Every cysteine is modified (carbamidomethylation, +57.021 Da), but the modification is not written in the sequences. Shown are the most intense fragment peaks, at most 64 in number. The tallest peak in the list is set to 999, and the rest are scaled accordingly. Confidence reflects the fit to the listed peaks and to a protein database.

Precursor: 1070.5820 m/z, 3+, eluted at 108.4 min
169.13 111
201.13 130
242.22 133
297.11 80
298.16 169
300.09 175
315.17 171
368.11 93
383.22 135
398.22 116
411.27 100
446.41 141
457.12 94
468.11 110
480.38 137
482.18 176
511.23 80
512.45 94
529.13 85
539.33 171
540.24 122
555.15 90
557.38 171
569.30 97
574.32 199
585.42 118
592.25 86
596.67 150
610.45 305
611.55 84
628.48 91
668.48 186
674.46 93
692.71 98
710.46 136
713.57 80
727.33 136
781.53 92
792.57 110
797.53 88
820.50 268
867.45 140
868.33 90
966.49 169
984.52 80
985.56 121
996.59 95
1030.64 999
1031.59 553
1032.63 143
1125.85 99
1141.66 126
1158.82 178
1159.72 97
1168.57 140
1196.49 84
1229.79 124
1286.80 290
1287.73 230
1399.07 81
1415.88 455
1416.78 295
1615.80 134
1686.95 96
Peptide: LNSLTVVAGEPAELQASIEGAQPIFVQWLK via the M+1 peak
P(correct): 90%
Mods: none | Monoisotopic mass: 3207.7180 Da | Intensity explained: 60% | Backbone bonds with an ion: 14 of 29 | Species: Homo sapiens
Marked peaks:
446.41,y3
574.32,y4
820.50,y6
1030.64,y8
1158.82,y9
1229.79,y10
1286.80,y11
1415.88,y12
1615.80,y14
1686.95,y15
315.17,b3
628.48,b6
727.33,b7
984.52,b10
797.53,b16^2
242.22,y2-H2O
557.38,y4-NH3
1141.66,y9-NH3
297.11,b3-H2O
298.16,b3-NH3
610.45,b6-H2O
710.46,b7-NH3
781.53,b8-NH3
966.49,b10-H2O
611.55,b6-H2O isotope
1031.59,y8 isotope
1159.72,y9 isotope
1287.73,y11 isotope
1416.78,y12 isotope

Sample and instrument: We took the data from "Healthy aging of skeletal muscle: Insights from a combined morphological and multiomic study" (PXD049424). The sample was prepared from Homo sapiens. The sample: material: skeletal muscle biopsy; clinical group: healthy (no neuromuscular disorder); extract: whole tissue protein lysate, tryptic digest. enzyme=trypsin. Precursors were fragmented using HCD; instrument: Orbitrap Fusion Lumos. Fragment tolerance: 0.5 m/z.